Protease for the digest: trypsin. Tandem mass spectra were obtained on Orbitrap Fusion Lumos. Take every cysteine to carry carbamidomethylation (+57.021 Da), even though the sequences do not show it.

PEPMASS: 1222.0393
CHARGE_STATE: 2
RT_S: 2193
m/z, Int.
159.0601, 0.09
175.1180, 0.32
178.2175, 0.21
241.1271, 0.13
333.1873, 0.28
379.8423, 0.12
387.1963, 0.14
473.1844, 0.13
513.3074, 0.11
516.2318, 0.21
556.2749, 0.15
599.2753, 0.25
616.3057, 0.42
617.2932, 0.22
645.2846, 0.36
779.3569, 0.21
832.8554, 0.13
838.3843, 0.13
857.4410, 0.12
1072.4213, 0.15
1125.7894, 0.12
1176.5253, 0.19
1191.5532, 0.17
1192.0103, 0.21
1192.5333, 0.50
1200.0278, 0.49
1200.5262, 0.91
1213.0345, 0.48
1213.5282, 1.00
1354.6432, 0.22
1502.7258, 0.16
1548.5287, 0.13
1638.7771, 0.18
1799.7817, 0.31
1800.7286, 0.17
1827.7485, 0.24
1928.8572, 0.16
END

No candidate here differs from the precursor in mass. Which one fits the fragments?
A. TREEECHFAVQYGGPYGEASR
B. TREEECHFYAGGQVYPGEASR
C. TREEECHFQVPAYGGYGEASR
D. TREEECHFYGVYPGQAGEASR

B, namely TREEECHFYAGGQVYPGEASR. b and y ions matched to peaks: 9 for A, 12 for B, 7 for C and 8 for D.

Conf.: 0.99
Peak assignments:
1213.5282 → precursor-NH3^2+
1213.0345 → precursor-H2O^2+
616.3057 → y6
645.2846 → b5
175.1180 → y1
1799.7817 → a15
333.1873 → y3
599.2753 → y6-NH3
1827.7485 → b15
1354.6432 → y13
779.3569 → y7
516.2318 → b4
1638.7771 → y15
1191.5532 → y12
1072.4213 → b8-NH3
387.1963 → b3
832.8554 → b14^2+
241.1271 → b2-NH3